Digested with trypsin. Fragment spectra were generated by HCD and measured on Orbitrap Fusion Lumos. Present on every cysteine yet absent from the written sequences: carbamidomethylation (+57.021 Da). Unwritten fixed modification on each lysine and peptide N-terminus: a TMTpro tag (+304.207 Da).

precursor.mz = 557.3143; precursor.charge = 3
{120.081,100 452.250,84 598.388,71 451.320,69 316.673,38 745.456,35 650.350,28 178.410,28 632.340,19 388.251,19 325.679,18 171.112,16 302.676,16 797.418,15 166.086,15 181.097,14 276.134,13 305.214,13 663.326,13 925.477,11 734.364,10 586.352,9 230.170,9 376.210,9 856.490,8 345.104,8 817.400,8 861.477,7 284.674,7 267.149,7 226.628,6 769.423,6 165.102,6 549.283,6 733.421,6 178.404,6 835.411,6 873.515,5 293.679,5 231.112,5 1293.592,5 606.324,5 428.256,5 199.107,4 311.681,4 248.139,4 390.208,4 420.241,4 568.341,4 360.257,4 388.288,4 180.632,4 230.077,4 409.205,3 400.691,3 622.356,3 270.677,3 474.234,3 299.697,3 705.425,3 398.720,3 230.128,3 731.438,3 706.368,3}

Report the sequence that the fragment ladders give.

Precursor m/z 557.3143 at 3+ works out to 1668.921 Da neutral mass.

y fragments, read from the C-terminus, starting with one water and one proton (19.018):
y1 451.320: +432.302 = K(+304.21)
y2 598.388: +147.068 = F
y3 745.456: +147.068 = F
y4 873.515: +128.059 = Q
From the last y ion to the whole peptide (MH+): 796.41 = a stretch that the mass alone does not identify

b ions, from the N-terminus, starting at a proton (1.007):
b1 452.250: +451.243 = M(+15.99) with the terminal +304.21
b3 650.350: +198.100 = a gap that may be P + T (this step gives no order)
b4 797.418: +147.068 = F
b5 925.477: +128.059 = Q
Last b -> MH+ - H2O (whole peptide): 726.44 = a stretch that the mass alone does not identify

From these steps alone: M(+15.99)[198.100 Da]FQFFK.

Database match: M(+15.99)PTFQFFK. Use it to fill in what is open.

PT weighs 198.100, for the gap of 198.100.
The peptide's calculated mass is 1668.919 Da.

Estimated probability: 0.99
Assignments:
451.32	y_1 +K
598.39	y_2 +F
299.70	y_2^2+
745.46	y_3 +F
873.52	y_4 +Q
452.25	b_1 +M(+15.99)
650.35	b_3 +PT
797.42	b_4 +F
925.48	b_5 +Q
856.49	y_4-NH3
586.35	b_3-CH4SO
632.34	b_3-H2O
733.42	b_4-CH4SO
861.48	b_5-CH4SO
622.36	a_3
769.42	a_4
171.11	internal PT-CO
181.10	internal PT-H2O
199.11	internal PT
248.14	internal FQ-CO
276.13	internal FQ
474.23	internal PTFQ
120.08	Imm-F
305.21	tag ion